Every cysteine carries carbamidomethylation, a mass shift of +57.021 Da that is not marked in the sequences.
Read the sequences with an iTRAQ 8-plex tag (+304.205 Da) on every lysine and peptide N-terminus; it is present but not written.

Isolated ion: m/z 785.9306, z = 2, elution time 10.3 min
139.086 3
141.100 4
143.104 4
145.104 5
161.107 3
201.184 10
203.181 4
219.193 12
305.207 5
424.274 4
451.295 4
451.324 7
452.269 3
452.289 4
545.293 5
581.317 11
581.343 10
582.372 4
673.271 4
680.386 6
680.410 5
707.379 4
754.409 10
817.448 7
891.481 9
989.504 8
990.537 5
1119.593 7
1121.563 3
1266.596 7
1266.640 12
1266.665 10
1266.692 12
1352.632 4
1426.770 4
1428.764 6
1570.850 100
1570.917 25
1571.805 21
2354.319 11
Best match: FEVHGDMK, very high
PTMs: only the fixed ones | Chemical formula: C56[13C]14H111N17[15N]2O19S | Calculated monoisotopic mass: 1569.8435 Da | Share of listed intensity explained: 45% | Species: Arachis hypogaea | Measured neutral mass: 1569.847 Da
Annotated peaks:
451.324  y1
754.409  y4
891.481  y5
990.537  y6
1119.593  y7
452.289  b1
581.317  b2
680.386  b3
817.448  b4
989.504  b6
1570.850  parent

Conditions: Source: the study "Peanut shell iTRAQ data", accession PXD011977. Material from Arachis hypogaea was analysed. Conditions of this sample: run type: fraction series; material: shell; extract: high-pH reversed-phase peptide fraction; itraq channels: mixed treatment conditions. The peptides come from proteins digested with trypsin. Which instrument? TripleTOF 5600.